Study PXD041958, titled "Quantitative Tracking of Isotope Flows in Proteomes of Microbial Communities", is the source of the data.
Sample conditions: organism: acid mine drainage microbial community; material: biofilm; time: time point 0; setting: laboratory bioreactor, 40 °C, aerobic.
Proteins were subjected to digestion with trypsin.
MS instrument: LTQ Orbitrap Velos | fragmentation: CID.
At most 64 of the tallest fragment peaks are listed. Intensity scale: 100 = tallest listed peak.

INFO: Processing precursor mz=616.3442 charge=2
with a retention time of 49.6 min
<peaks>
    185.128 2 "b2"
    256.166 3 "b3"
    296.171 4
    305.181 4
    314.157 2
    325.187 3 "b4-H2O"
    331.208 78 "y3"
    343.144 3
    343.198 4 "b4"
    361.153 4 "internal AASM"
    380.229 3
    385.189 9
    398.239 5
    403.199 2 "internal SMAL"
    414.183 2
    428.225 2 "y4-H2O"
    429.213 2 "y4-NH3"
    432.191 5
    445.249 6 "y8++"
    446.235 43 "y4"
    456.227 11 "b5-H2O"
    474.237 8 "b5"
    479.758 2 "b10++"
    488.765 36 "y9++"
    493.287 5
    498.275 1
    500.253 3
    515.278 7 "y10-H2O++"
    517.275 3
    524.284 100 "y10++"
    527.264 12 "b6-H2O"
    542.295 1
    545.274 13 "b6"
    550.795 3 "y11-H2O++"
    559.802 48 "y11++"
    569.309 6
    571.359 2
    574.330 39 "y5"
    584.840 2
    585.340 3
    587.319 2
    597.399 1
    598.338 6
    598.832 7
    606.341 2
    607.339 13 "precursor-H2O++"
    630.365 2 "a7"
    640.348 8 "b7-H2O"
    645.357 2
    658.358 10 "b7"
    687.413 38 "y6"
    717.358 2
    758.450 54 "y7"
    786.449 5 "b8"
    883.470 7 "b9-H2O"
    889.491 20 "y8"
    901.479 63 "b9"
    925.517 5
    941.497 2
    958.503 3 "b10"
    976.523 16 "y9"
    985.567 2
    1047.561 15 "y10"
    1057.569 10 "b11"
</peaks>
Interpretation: IAASMALKDGVR
Confidence: confident
Runners-up: n/a
Mods: none
Molecular formula: C52H94N16O16S
Cleavages seen: 11 of 11
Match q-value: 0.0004
Residues whose order the peaks leave open: none